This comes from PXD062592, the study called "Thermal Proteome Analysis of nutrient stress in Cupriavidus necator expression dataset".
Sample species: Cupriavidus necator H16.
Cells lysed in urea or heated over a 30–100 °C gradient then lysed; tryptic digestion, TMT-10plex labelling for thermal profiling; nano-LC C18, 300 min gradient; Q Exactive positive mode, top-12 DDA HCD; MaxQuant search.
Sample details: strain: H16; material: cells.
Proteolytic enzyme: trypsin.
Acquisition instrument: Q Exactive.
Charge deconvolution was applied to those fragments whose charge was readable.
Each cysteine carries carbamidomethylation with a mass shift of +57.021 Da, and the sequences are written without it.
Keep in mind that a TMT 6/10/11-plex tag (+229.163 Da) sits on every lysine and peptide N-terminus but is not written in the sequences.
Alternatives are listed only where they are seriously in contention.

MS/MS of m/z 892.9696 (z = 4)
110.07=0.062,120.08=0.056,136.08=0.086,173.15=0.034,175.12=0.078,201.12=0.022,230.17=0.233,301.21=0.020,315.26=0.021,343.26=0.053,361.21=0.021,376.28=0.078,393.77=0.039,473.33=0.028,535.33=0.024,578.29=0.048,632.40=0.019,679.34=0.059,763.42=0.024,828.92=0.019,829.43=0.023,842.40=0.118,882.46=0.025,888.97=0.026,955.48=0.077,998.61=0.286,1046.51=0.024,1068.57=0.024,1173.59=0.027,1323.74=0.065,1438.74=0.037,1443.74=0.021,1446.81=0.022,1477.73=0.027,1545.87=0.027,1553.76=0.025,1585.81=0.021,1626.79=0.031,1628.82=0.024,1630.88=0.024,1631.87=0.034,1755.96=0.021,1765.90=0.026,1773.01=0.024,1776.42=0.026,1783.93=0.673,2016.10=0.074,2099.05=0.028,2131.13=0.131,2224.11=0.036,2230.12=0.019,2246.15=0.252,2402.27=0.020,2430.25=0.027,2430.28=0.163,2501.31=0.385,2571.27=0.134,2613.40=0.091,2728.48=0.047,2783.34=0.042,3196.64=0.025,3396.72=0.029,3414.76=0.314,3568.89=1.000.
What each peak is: {"prec": 3568.89, "b20": 2501.31, "b6": 998.61, "b17": 2246.15, "tag ion": 230.17, "b19": 2430.28, "y24": 2571.27, "b16": 2131.13, "y8": 842.40, "Y immonium": 136.08, "y1": 175.12, "y9": 955.48, "b15": 2016.10, "y13": 1323.74, "y7": 679.34, "F immonium": 120.08, "y6": 578.29, "y26": 2783.34, "b4(2+)": 393.77, "y14": 1438.74, "y21": 2224.11, "b11": 1545.87, "b13": 1773.01, "y10": 1068.57, "b7(2+)": 535.33, "b10": 1446.81, "TV internal": 201.12, "b13-NH3": 1755.96, "b1": 301.21, "a19": 2402.27}
Putative peptide: AAGKPDAFETVARQDDDLAAILYTSGTTGR
Assignment confidence: 99%
PTMs: only the fixed ones
Molecular formula: C149[13C]8H252N40[15N]2O52
Precursor error: -2.3 ppm
Matched intensity: 64%
Cleavages seen: 18 of 29
Order taken from the database: A2-K4, P5-D6, F8-E9, A12-R13, Q14-D15, L18-A19, S25-G29